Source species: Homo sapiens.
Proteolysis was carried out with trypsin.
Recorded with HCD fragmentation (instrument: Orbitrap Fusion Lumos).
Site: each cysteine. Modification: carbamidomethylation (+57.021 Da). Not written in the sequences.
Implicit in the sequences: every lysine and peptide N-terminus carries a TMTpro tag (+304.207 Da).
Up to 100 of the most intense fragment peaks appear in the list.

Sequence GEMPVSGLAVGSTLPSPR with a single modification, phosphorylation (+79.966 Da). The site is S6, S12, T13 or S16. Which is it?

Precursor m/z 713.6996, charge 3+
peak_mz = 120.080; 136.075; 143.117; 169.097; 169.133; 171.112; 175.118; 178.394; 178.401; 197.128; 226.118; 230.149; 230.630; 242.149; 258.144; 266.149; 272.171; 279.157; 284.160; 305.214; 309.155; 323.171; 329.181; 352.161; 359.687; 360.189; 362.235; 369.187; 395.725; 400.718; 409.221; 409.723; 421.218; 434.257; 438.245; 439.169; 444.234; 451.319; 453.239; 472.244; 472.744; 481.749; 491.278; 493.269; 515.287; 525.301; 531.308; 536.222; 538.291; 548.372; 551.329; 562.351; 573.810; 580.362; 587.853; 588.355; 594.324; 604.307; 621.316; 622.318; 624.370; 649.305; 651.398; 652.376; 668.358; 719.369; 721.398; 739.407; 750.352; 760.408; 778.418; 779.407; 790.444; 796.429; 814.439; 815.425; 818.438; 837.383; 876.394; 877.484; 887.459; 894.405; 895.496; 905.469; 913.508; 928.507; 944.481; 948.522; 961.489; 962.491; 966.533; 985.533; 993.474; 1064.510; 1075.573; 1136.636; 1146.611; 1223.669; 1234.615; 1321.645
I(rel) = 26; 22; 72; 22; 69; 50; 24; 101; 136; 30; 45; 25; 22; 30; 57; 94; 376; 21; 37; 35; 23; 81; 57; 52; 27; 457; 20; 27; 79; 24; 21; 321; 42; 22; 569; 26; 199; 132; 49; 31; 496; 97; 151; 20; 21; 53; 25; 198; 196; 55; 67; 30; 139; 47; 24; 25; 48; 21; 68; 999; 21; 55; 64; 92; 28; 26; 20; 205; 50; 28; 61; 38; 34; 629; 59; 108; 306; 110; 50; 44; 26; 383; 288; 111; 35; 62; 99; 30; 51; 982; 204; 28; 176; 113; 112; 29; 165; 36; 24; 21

GEMPVSGLAVGSTLPS[+79.9663]PR, modified at S16. Ion evidence (y(3) at 439.169, y(4) at 536.222 and y(5) at 649.305) fits S16, not T13. Take y(4) at 536.222, y(5) at 649.305 and y(6) at 750.352: this evidence fits S16 and not S12. There is a fit between y(4) at 536.222, y(8) at 894.405 and b(7) at 962.491 and S16, and none between y(4) at 536.222, y(8) at 894.405 and b(7) at 962.491 and S6.

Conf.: 99%
Fragment ions:
143.117: int GL-CO
169.133: int PV-CO
171.112: int GL
175.118: y(1)
197.128: int PV
242.149: int GLA
258.144: int SGL
266.149: int PVS-H2O
272.171: y(2)
284.160: int PVS
305.214: intact tag
329.181: int SGLA
362.235: b(1)
438.245: y(4)-H3PO4
439.169: y(3)
491.278: b(2)
525.301: int PVSGLA
536.222: y(4)
551.329: y(5)-H3PO4
594.324: a(3)
604.307: b(3)-H2O
622.318: b(3)
649.305: y(5)
652.376: y(6)-H3PO4
719.369: b(4)
739.407: y(7)-H3PO4
750.352: y(6)
790.444: a(5)
796.429: y(8)-H3PO4
818.438: b(5)
837.383: y(7)
876.394: y(8)-H2O
887.459: b(6)-H2O
894.405: y(8)
895.496: y(9)-H3PO4
905.469: b(6)
944.481: b(7)-H2O
962.491: b(7)
966.533: y(10)-H3PO4
993.474: y(9)
1064.510: y(10)
1075.573: b(8)
1136.636: y(12)-H3PO4
1146.611: b(9)
1223.669: y(13)-H3PO4
1234.615: y(12)
1321.645: y(13)